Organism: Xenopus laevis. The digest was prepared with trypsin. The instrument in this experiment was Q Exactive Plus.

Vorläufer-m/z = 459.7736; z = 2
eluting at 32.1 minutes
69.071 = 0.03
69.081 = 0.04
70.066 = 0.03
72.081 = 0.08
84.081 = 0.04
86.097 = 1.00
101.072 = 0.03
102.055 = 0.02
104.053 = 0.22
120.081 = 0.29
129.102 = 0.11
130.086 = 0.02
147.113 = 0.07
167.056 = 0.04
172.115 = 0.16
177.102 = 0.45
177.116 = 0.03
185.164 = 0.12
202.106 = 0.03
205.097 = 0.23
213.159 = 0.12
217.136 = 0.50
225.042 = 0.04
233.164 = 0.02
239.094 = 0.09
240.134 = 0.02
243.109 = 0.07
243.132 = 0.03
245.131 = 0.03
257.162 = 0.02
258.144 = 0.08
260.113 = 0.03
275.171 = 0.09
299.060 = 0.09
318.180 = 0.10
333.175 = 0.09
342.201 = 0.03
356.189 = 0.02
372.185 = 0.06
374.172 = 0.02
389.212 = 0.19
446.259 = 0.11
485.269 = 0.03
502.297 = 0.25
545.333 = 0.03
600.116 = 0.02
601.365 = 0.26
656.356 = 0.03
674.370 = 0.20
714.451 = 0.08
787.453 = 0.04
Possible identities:
- GFIVLNQK (0.50)
- GFIVINQK (0.50)
Peaks accounted for for the leading candidate: immonium L/I at 86.097, a2 at 177.102, immonium F at 120.081, y5 at 601.365, y4 at 502.297, b2 at 205.097, y3 at 389.212, int. IV at 213.159, int. IV-CO at 185.164, y1-H2O at 129.102, b3 at 318.180, y2 at 275.171, immonium V at 72.081, y6 at 714.451, y2-NH3 at 258.144, y1 at 147.113, int. NQ at 243.109, y3-NH3 at 372.185, immonium K-NH3 at 84.081, y4-NH3 at 485.269, immonium Q at 101.072, y1-NH3 at 130.086, int. LNQ at 356.189, y2-H2O at 257.162